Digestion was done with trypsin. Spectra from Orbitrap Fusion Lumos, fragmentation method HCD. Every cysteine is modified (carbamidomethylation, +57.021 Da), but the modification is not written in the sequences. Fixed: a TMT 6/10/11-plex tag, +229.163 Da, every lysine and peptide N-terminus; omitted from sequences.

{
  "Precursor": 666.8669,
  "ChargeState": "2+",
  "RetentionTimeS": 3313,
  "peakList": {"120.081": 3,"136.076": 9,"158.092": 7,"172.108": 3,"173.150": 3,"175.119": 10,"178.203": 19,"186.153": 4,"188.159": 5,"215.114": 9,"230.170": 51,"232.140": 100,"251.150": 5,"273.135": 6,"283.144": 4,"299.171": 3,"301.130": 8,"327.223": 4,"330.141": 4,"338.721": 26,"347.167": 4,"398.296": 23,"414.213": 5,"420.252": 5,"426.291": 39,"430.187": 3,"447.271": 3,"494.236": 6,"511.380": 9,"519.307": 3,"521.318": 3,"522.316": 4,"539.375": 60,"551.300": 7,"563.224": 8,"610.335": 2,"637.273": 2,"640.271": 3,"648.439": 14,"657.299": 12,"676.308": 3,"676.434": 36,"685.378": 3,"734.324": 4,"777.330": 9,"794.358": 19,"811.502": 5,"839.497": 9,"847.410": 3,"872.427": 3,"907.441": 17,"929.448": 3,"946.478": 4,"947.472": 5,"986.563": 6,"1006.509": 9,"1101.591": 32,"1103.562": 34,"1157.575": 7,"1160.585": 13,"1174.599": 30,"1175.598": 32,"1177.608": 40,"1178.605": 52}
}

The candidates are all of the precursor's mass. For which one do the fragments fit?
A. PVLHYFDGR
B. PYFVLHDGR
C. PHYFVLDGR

Pick A, PVLHYFDGR.

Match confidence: firm, 99%
Peak annotations:
m/z 120.081: F immonium
m/z 136.076: Y immonium
m/z 158.092: y1-NH3
m/z 175.119: y1
m/z 215.114: y2-NH3
m/z 230.170: whole tag
m/z 232.140: y2
m/z 251.150: LH internal
m/z 273.135: HY-CO internal
m/z 301.130: HY internal
m/z 327.223: b1
m/z 330.141: y3-NH3
m/z 338.721: b4++
m/z 347.167: y3
m/z 398.296: a2
m/z 414.213: LHY internal
m/z 420.252: b5++
m/z 426.291: b2
m/z 494.236: y4
m/z 511.380: a3
m/z 539.375: b3
m/z 551.300: b7++
m/z 563.224: HYFD internal
m/z 640.271: y5-NH3
m/z 648.439: a4
m/z 657.299: y5
m/z 676.434: b4
m/z 777.330: y6-NH3
m/z 794.358: y6
m/z 811.502: a5
m/z 839.497: b5
m/z 907.441: y7
m/z 986.563: b6
m/z 1006.509: y8
m/z 1101.591: b7